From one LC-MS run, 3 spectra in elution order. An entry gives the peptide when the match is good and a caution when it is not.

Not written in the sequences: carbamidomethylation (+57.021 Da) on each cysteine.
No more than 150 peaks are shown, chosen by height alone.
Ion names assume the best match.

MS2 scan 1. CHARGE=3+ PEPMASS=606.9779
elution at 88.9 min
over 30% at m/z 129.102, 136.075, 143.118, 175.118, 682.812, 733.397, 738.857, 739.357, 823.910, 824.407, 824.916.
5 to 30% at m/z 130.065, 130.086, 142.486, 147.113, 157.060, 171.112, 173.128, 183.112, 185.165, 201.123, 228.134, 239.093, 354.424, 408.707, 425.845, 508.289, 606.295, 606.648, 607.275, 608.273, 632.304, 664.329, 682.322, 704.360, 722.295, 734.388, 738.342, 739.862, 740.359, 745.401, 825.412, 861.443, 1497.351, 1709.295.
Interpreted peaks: none made
Likeliest peptide: none found

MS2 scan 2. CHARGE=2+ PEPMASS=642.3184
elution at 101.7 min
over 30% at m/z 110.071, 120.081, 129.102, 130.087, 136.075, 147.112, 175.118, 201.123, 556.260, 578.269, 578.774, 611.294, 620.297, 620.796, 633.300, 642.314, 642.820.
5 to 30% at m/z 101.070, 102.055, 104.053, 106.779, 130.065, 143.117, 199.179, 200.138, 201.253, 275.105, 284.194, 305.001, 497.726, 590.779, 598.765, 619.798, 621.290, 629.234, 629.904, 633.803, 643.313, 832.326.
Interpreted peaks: none made
Likeliest peptide: no confident match

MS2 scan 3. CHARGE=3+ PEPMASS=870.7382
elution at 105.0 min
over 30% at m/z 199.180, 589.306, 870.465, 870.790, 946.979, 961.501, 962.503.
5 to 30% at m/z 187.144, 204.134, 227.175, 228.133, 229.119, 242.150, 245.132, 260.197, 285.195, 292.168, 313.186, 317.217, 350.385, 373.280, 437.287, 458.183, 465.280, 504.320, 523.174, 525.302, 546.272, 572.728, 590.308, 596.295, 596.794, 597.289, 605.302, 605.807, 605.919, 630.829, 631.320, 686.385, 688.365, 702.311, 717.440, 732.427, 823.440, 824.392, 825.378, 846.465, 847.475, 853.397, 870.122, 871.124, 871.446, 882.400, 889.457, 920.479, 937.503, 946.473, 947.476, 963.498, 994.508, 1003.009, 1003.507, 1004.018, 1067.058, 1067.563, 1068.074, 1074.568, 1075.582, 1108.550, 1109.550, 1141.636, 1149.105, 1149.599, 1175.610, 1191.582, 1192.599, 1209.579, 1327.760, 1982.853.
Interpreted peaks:
- y2, 260.197
- y10, 1209.579
- y10++, 605.302
- b14++, 824.392
- y10-H2O, 1191.582
- y10-H2O++, 596.295
- y10++ M+1, 605.807
Likeliest peptide: EYEKSNSNKYSAFVEEAMNEIK
Chance of being right: 45%
Could also be: something unlisted - 55%

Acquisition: Biological source: Bacillus atrophaeus ATCC 9372. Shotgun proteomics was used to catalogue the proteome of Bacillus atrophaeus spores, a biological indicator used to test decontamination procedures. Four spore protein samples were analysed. Conditions of this sample: strain: ATCC 9372; material: spores; extract: SDS-PAGE single band, trypsin digest. Proteins were digested with trypsin. The peptides were measured on Q Exactive HF.